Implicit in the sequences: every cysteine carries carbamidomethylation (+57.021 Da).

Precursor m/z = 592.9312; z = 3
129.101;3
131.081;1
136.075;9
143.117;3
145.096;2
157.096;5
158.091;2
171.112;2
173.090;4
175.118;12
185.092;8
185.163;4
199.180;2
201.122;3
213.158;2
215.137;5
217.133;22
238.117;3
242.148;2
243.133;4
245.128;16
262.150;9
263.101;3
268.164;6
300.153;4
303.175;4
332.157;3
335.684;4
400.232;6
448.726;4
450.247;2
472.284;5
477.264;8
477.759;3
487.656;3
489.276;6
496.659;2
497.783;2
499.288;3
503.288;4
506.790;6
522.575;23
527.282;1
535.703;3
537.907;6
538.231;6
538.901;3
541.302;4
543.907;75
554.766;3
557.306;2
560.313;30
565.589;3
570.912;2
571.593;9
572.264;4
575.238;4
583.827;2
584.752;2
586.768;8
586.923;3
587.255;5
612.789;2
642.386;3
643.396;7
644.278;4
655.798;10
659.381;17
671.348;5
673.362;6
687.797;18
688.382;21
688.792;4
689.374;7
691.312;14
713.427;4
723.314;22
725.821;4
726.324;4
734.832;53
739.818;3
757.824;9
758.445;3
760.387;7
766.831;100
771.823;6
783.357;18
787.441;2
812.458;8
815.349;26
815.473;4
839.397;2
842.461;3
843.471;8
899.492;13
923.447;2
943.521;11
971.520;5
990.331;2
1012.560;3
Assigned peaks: 175.118 y1 +R, 303.175 y2 +Q, 503.288 y4 +SI, 560.313 y5 +G, 688.382 y6 +Q, 787.441 y7 +V, 586.768 y10^2 +M[Oxidation]E[Cation:Na]S, 644.278 y11^2 +D, 687.797 y12^2 +S, 723.314 y13^2 +A, 766.831 y14^2 +S, 815.349 y15^2 +P, 543.907 y15^3, 245.128 b2 +FP, 332.157 b3 +S, 990.331 b9, 158.091 y1-NH3, 671.348 y6-NH3, 335.684 y6-H2O^2, 554.766 y10-CH4SO^2, 655.798 y12-CH4SO^2, 691.312 y13-CH4SO^2, 734.832 y14-CH4SO^2, 757.824 y14-H2O^2, 783.357 y15-CH4SO^2, 217.133 a2, 571.593 prec-CH4SO^3, 586.923 prec-H2O^3, 587.255 prec-NH3^3
Candidate: FPSASDM[Oxidation]ESVQGSIQR plus a sodium ion in place of a proton (+21.982 Da), site not determined (probable, 90%)

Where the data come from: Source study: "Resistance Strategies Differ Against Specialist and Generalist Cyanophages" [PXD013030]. Sample details: organism: Synechococcus; treatment: cyanophage infection. The digesting enzyme was trypsin. Instrument: Q Exactive, HCD.